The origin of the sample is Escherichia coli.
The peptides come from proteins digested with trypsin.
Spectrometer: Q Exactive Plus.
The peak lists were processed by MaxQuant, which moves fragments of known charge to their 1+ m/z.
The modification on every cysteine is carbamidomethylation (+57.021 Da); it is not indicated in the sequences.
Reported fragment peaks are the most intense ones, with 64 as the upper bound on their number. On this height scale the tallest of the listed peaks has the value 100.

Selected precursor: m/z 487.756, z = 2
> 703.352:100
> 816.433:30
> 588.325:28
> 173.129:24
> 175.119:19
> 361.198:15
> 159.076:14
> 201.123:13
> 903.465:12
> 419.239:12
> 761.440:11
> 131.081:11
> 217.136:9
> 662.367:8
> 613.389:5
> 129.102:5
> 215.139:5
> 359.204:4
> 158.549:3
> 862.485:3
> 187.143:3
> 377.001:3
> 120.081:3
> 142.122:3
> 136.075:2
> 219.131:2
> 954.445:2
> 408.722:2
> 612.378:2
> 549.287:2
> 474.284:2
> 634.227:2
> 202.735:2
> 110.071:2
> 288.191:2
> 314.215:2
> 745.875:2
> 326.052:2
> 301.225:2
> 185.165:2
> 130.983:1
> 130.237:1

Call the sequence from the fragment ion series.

A precursor at m/z 487.756 with charge 2+ means a neutral mass of 973.497 Da.

y-ion series, C-terminus onward, starting at 19.018 (water plus a proton):
y1 175.119: +156.101 = R
y2 361.198: +186.079 = W
y3 474.284: +113.086 = L/I
y4 588.325: +114.041 = N
y5 703.352: +115.027 = D
y6 816.433: +113.081 = L/I
y7 903.465: +87.032 = S
From the end of the y ladder to the whole peptide (MH+): 71.04 = A

Peptide: ASIDNLWR | calculated mass: 973.498 Da. The mass differences alone cannot distinguish L from I.

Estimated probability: 99%
Annotation: 175.119 [y1]; 361.198 [y2]; 474.284 [y3]; 588.325 [y4]; 703.352 [y5]; 816.433 [y6]; 408.722 [y6^2]; 903.465 [y7]; 159.076 [b2]; 131.081 [a2]; 173.129 [SI-28 internal]; 201.123 [SI internal]